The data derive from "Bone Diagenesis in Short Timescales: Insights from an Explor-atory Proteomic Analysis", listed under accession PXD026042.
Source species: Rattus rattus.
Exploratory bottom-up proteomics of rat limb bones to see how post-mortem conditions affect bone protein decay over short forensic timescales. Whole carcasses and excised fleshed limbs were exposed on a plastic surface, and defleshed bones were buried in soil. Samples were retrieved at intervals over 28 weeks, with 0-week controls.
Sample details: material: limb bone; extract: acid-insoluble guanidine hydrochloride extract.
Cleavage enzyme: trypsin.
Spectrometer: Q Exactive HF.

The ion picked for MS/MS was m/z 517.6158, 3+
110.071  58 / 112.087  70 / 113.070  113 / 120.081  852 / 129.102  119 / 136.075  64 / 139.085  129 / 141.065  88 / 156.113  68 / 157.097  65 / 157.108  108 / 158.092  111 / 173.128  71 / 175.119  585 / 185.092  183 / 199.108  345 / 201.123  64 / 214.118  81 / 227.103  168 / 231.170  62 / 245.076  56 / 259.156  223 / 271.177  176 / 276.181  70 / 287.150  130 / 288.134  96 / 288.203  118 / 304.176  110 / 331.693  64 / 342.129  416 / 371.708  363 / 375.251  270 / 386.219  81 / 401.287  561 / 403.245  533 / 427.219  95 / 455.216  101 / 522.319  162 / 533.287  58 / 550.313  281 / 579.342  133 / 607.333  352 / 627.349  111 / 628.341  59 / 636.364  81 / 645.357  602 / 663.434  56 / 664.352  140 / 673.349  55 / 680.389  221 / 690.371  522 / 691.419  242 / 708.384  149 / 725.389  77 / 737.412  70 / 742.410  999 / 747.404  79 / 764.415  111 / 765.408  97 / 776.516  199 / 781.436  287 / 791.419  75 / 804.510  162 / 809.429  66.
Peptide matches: {"RFVFGTTPEDILR": "secure"}
PTMs: none; Mass error: +0.2 ppm; Matched intensity: 76%; Backbone bonds with an ion: 10 of 12; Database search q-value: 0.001; Protein: Thrombospondin-1 (Thbs1, A0A0G2JV24); Position in protein: 216-228; Specificity: one end was not made by the enzyme
Peak identities:
110.071  58 unassigned / 112.087  70 immonium R-17 / 113.070  113 unassigned / 120.081  852 immonium F / 129.102  119 unassigned / 136.075  64 unassigned / 139.085  129 unassigned / 141.065  88 unassigned / 156.113  68 unassigned / 157.097  65 unassigned / 157.108  108 y1-18 / 158.092  111 y1-17 / 173.128  71 unassigned / 175.119  585 y1 / 185.092  183 unassigned / 199.108  345 TP internal / 201.123  64 unassigned / 214.118  81 unassigned / 227.103  168 PE internal / 231.170  62 unassigned / 245.076  56 ED internal / 259.156  223 unassigned / 271.177  176 y2-17 / 276.181  70 a2 / 287.150  130 b2-17 / 288.134  96 unassigned / 288.203  118 y2 / 304.176  110 b2 / 331.693  64 unassigned / 342.129  416 PED internal / 371.708  363 y6^2 / 375.251  270 a3 / 386.219  81 b3-17 / 401.287  561 y3 / 403.245  533 b3 / 427.219  95 unassigned / 455.216  101 PEDI internal / 522.319  162 a4 / 533.287  58 b4-17 / 550.313  281 b4 / 579.342  133 a5 / 607.333  352 b5 / 627.349  111 y5-18 / 628.341  59 unassigned / 636.364  81 unassigned / 645.357  602 y5 / 663.434  56 unassigned / 664.352  140 unassigned / 673.349  55 unassigned / 680.389  221 a6 / 690.371  522 b6-18 / 691.419  242 unassigned / 708.384  149 b6 / 725.389  77 y6-17 / 737.412  70 unassigned / 742.410  999 y6 / 747.404  79 unassigned / 764.415  111 unassigned / 765.408  97 unassigned / 776.516  199 unassigned / 781.436  287 a7 / 791.419  75 b7-18 / 804.510  162 unassigned / 809.429  66 b7.